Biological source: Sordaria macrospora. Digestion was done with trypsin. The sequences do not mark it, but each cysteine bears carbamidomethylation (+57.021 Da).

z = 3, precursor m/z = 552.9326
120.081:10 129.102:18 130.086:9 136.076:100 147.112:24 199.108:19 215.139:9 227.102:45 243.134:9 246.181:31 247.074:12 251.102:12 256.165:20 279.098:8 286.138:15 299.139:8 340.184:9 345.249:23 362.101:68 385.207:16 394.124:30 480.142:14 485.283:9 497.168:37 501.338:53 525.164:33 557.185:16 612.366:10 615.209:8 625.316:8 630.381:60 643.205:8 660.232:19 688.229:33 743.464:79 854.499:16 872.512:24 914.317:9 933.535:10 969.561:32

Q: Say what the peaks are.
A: 129.102: y1-H2O, 130.086: y1-NH3, 136.076: immonium Y, 147.112: y1, 199.108: internal-PE-CO, 215.139: internal-EL-CO, 227.102: internal-PE, 243.134: internal-EL, 246.181: y2, 247.074: b2, 251.102: internal-DY-CO, 256.165: internal-GVV, 279.098: internal-DY, 286.138: internal-EGV, 340.184: internal-PEL, 345.249: y3, 362.101: b3, 385.207: internal-EGVV, 394.124: internal-DDY, 485.283: y9^2, 497.168: a4, 501.338: y5, 525.164: b4, 557.185: internal-DDYY, 612.366: y6-H2O, 625.316: internal-PELEGV, 630.381: y6, 660.232: a5, 688.229: b5, 743.464: y7, 854.499: y8-H2O, 872.512: y8, 914.317: b7, 969.561: y9

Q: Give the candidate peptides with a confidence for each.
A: MDDYYPELEGVVVK
Confidence in the match: confident
Other candidates: -

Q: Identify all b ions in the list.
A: b2, b3, b4, b5 and b7.

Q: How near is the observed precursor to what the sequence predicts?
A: The mass error is +0.4 ppm, as the calculated m/z is 552.9324.